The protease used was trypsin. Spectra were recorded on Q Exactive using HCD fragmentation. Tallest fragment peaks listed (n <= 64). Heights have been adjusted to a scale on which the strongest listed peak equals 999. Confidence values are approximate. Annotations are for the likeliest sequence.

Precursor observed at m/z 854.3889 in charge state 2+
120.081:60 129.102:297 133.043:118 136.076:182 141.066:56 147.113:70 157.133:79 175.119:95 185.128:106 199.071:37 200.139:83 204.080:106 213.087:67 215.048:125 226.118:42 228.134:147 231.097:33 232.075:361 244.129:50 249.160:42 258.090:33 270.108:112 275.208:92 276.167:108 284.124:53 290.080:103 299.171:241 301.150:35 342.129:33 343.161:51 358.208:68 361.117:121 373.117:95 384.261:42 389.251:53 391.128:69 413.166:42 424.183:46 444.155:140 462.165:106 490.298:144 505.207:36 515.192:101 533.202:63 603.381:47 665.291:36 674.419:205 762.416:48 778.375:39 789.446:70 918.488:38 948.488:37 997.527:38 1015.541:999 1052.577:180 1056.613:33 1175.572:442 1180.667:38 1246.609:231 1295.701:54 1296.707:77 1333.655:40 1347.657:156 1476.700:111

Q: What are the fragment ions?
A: 133.043 -> immonium C(cam); 157.133 -> internal-AI-28; 175.119 -> y1; 185.128 -> internal-AI; 204.080 -> a2; 213.087 -> internal-ET-18; 231.097 -> internal-ET; 232.075 -> b2; 258.090 -> internal-C[+57.0215]P; 276.167 -> y2; 290.080 -> internal-C[+57.0215]E; 342.129 -> internal-PQ[+0.9840]D; 361.117 -> b3; 373.117 -> internal-C[+57.0215]ET-18; 389.251 -> y3; 391.128 -> internal-C[+57.0215]ET; 413.166 -> internal-PQ[+0.9840]DA; 444.155 -> b4-18; 462.165 -> b4; 490.298 -> y4; 505.207 -> a5; 515.192 -> b5-18; 533.202 -> b5; 603.381 -> y5; 674.419 -> y6; 789.446 -> y7; 918.488 -> y8; 997.527 -> y9-18; 1015.541 -> y9; 1175.572 -> y10; 1246.609 -> y11; 1347.657 -> y12; 1476.700 -> y13

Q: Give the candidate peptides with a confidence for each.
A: AC[+57.0215]ETAC[+57.0215]PQ[+0.9840]DAITITR, very high, 99%

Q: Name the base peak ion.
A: At m/z 1015.541 the ion is y9, which denotes the last 9 residues (PQDAITITR), charge 1+.

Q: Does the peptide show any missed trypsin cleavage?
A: No missed sites.

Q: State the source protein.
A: Ferredoxin (DNK57_03470, A0A842YMP5, Methanothermobacter thermautotrophicus), residues 120 to 134 (shared; other genes: 2).

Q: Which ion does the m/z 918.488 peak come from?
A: m/z 918.488: y8, the last 8 residues (QDAITITR), charge 1+.